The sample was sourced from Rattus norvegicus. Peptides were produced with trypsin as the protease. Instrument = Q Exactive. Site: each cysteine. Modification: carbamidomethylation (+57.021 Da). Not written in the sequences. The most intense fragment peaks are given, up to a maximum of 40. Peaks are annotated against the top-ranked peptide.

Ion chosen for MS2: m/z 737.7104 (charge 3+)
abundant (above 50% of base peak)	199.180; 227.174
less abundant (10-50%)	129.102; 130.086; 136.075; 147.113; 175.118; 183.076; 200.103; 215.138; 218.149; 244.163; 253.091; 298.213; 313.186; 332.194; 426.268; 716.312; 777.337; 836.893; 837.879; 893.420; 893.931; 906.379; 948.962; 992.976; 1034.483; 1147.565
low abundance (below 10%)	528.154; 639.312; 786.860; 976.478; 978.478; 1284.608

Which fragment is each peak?
129.102	y1-H2O+
130.086	y1-NH3+
147.113	y1+
199.180	a2+
200.103	internal AQ
215.138	internal IT
218.149	y2+
227.174	b2+
298.213	b3+
313.186	internal LAQ
332.194	y3+
426.268	b4+
777.337	y7+
836.893	y15++
893.420	y16++
906.379	y8+
948.962	y17-NH3++
992.976	y18++
1034.483	y9+
1147.565	y10+
1284.608	y11+

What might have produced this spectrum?
  ILAQITGTEHLKESENDNAK	99%